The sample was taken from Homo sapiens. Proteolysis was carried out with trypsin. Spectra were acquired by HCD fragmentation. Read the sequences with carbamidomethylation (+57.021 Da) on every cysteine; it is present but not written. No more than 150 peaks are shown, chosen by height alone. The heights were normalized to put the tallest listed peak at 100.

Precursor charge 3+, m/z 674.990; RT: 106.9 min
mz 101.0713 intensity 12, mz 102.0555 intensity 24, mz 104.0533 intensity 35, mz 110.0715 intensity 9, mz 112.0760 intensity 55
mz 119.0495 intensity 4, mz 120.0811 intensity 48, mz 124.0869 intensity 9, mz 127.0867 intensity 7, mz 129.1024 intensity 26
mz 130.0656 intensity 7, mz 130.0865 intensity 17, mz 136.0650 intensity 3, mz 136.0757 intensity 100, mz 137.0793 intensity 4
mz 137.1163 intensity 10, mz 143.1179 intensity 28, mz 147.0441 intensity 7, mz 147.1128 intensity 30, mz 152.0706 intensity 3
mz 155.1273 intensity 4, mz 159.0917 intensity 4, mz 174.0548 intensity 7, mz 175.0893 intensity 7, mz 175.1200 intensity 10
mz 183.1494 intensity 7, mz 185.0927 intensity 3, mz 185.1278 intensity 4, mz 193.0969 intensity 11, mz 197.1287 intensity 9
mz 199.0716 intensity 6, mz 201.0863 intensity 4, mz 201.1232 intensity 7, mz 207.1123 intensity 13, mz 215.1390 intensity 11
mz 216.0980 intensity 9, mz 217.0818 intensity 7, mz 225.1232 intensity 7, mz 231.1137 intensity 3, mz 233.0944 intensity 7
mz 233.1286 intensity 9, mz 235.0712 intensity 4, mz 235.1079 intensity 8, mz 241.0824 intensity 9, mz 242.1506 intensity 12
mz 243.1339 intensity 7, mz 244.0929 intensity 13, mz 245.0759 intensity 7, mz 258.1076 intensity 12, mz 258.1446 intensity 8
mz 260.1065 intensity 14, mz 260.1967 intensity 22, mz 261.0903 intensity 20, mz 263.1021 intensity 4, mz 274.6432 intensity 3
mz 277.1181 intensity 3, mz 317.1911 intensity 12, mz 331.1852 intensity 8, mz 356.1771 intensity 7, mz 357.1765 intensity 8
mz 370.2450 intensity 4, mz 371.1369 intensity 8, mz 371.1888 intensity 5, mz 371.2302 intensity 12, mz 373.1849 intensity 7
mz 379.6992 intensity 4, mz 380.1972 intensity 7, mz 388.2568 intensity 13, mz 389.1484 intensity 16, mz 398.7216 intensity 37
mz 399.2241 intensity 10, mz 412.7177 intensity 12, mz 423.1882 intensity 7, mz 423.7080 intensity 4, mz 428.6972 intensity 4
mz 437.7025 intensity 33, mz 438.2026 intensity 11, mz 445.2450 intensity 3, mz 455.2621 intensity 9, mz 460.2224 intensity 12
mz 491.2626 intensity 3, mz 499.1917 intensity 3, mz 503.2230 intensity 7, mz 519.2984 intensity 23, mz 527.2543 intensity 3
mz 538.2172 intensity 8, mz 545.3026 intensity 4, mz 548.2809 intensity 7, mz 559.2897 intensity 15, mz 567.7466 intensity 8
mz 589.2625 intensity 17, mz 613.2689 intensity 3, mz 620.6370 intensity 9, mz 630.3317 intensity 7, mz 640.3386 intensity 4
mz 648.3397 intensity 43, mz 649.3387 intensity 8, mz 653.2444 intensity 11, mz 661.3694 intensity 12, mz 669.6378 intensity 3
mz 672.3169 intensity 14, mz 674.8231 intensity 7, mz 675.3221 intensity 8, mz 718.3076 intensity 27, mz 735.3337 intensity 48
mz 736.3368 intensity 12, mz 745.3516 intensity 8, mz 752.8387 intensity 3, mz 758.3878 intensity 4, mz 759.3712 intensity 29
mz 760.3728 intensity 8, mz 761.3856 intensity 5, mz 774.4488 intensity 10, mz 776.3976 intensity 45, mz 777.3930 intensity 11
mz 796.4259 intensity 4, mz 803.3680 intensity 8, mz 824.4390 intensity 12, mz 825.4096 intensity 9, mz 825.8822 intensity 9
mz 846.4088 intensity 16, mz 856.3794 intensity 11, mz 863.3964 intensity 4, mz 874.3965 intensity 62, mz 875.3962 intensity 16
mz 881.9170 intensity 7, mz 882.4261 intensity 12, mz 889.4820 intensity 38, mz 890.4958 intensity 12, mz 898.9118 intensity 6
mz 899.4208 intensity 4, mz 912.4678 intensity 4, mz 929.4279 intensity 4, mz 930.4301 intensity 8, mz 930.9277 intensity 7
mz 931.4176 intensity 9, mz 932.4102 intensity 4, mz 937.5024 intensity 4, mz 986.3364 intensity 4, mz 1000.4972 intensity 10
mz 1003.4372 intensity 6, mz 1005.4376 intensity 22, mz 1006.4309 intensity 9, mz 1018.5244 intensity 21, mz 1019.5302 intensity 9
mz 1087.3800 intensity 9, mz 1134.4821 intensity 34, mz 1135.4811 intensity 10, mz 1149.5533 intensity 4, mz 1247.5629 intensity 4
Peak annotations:
ion	m/z
imm Q	101.0713
imm E	102.0555
imm M	104.0533
y1-H2O	129.1024
y1-NH3	130.0865
y1	147.1128
y2	260.1967
y3-H2O	370.2450
int QEM-H2O	371.1369
y3-NH3	371.2302
y6-H2O++	379.6992
y3	388.2568
int QEM	389.1484
b7-H2O++	428.6972
b7++	437.7025
b7++ iso1	438.2026
y7++	445.2450
b8++	503.2230
y4	519.2984
b9++	567.7466
y5-H2O	630.3317
y5	648.3397
y5 iso1	649.3387
b12++	752.8387
y6-H2O	758.3878
y6-NH3	759.3712
y6-NH3 iso1	760.3728
y6	776.3976
y13++	825.8822
a7	846.4088
b7-H2O	856.3794
b7	874.3965
b7 iso1	875.3962
y7	889.4820
b8	1005.4376
y8	1018.5244
y8 iso1	1019.5302
b9	1134.4821
b9 iso1	1135.4811
b10	1247.5629
Leading candidate: (ac)-AMKDEEKMEIQEMQLK (50%); else (ac)-AMKDEEKMELQEMQLK (50%)
Neutral mass: 2021.948 Da